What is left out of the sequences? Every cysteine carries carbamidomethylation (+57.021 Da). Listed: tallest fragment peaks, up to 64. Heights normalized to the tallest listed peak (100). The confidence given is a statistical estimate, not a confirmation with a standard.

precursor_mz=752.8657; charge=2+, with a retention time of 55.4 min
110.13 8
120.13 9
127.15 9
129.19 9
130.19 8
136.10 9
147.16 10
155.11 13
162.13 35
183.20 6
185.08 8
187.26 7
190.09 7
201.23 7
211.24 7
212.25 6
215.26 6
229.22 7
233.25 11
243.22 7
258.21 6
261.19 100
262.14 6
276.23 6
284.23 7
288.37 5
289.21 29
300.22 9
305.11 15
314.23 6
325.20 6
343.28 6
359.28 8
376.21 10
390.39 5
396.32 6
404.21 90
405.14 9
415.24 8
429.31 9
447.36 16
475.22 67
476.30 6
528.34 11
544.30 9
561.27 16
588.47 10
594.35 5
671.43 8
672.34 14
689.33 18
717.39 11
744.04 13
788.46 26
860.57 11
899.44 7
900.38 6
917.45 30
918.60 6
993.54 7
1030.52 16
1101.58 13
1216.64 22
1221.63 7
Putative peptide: [Delta:H(2)C(2)]-VYDALEVQNGNEK
Chance of being right: 90%
Other possibilities: n/a
Calculated mass: 1503.7205 Da
Error: -2.5 ppm
Explained intensity: 67%
Bonds covered: 10 of 12
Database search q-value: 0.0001
Measured neutral mass: 1503.717 Da
Annotation:
110.13 8 unknown
120.13 9 unknown
127.15 9 unknown
129.19 9 y1-H2O
130.19 8 unknown
136.10 9 immonium Y
147.16 10 y1
155.11 13 unknown
162.13 35 unknown
183.20 6 unknown
185.08 8 unknown
187.26 7 unknown
190.09 7 unknown
201.23 7 unknown
211.24 7 unknown
212.25 6 unknown
215.26 6 unknown
229.22 7 unknown
233.25 11 unknown
243.22 7 unknown
258.21 6 y2-H2O
261.19 100 a2
262.14 6 unknown
276.23 6 y2
284.23 7 unknown
288.37 5 unknown
289.21 29 b2
300.22 9 unknown
305.11 15 unknown
314.23 6 unknown
325.20 6 unknown
343.28 6 unknown
359.28 8 unknown
376.21 10 a3
390.39 5 y3
396.32 6 unknown
404.21 90 b3
405.14 9 b3 13C
415.24 8 unknown
429.31 9 y4-H2O
447.36 16 y4 or a4
475.22 67 b4
476.30 6 b4 13C
528.34 11 unknown
544.30 9 y5-NH3
561.27 16 y5
588.47 10 b5
594.35 5 unknown
671.43 8 y6-H2O
672.34 14 y6-NH3
689.33 18 y6
717.39 11 b6
744.04 13 precursor-H2O²⁺
788.46 26 y7
860.57 11 unknown
899.44 7 y8-H2O
900.38 6 unknown
917.45 30 y8
918.60 6 y8 13C
993.54 7 unknown
1030.52 16 y9
1101.58 13 y10
1216.64 22 y11
1221.63 7 unknown

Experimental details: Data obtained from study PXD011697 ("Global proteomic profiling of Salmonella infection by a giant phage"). This one is from Salmonella phage SPN3US. The sample: material: cells; medium: M9CA medium with glucose. Digest: trypsin. Recorded on Orbitrap Fusion Lumos. Fragment masses are of low resolution, good to about 0.5 m/z.